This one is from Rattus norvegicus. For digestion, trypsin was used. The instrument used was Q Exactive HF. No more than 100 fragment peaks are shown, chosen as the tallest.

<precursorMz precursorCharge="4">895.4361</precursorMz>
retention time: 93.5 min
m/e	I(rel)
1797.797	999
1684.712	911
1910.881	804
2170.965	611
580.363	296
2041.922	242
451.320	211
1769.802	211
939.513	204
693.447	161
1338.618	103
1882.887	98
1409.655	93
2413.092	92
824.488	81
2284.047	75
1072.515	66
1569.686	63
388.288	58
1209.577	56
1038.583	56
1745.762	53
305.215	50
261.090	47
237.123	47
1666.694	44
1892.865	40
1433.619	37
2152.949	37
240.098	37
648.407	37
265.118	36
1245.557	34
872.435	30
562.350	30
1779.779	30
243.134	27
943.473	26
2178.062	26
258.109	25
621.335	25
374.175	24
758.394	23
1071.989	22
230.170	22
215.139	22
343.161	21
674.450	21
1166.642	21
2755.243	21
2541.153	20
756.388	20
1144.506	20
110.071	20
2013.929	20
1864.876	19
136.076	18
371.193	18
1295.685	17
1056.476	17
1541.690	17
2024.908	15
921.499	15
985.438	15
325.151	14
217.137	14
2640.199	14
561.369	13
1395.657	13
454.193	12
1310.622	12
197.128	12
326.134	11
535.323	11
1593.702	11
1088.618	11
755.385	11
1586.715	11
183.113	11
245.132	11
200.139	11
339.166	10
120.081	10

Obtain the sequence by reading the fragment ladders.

At charge 4+, a precursor m/z of 895.4361 gives a neutral mass of 3577.715 Da.

y ladder, starting at 19.018 for water plus a proton, read from the C-terminus:
y1 451.320: +432.302 = K(+304.21)
y2 580.363: +129.043 = E
y3 693.447: +113.084 = L/I
y4 824.488: +131.041 = M
y5 939.513: +115.025 = D
y6 1038.583: +99.070 = V
y7 1166.642: +128.059 = Q
y8 1295.685: +129.043 = E
From the last y ion to the intact peptide (MH+): 2283.04 = a gap of unknown composition

b ladder, read from the N-terminal end, beginning with a proton (1.007):
b(n) 621.335: +620.328 = a gap that may be C(+57.02) + R, after taking off the terminal +304.21 (this step gives no order)
b(n) 758.394: +137.059 = H
b(n) 872.435: +114.041 = N
b(n) 943.473: +71.038 = A
b(n) 1072.515: +129.042 = E
b(n) 1209.577: +137.062 = H
b(n) 1338.618: +129.041 = E
b(n) 1409.655: +71.037 = A
b(n) 1569.686: +160.031 = C(+57.02)
b(n) 1684.712: +115.026 = D
b(n) 1797.797: +113.085 = L/I
b(n) 1910.881: +113.084 = L/I
b(n) 2041.922: +131.041 = M
b(n) 2170.965: +129.043 = E
b(n) 2284.047: +113.082 = L/I
b(n) 2413.092: +129.045 = E
b(n) 2541.153: +128.061 = Q
b(n) 2755.243: +214.090 = a gap that may be D + V (this step gives no order)

Reading, N- to C-terminus: (620.328 Da)HNAEHEAC(+57.02)DLLMELEQVDMLEK(+304.21) (unresolved stretches are given as masses). I and L are not distinguished.

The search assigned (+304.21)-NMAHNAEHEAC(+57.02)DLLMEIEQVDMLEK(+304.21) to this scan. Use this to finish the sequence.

- (+304.21)-NMA: calculated 620.328, observed 620.328
Whole peptide: calculated 3577.717 Da, measured 3577.715.

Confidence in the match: confident, 99%
Fragment annotation: {"1797.797": "b13", "1684.712": "b12", "1910.881": "b14", "2170.965": "b16", "580.363": "y2", "2041.922": "b15", "451.320": "y1", "1769.802": "a13", "939.513": "y5", "693.447": "y3", "1338.618": "b9", "1882.887": "a14", "1409.655": "b10", "2413.092": "b18", "824.488": "y4", "2284.047": "b17", "1072.515": "b7", "1569.686": "b11", "1209.577": "b8", "1038.583": "y6", "305.215": "intact tag", "261.090": "int(ME)", "1666.694": "b12-H2O", "1892.865": "b14-H2O", "2152.949": "b16-H2O", "240.098": "int(EQ-H2O)", "872.435": "b5", "562.350": "y2-H2O", "1779.779": "b13-H2O", "243.134": "int(EI)", "943.473": "b6", "258.109": "int(EQ)", "621.335": "b3", "374.175": "int(LME)", "758.394": "b4", "215.139": "int(EI-CO)", "343.161": "int(QVD)", "1166.642": "y7", "2755.243": "b21", "2541.153": "b19", "110.071": "imm(H)", "2013.929": "a15", "371.193": "int(IEQ)", "1295.685": "y8", "1541.690": "a11", "2024.908": "b15-NH3", "921.499": "y5-H2O", "217.137": "int(LM-CO)", "2640.199": "b20", "1310.622": "a9", "245.132": "int(LM)"}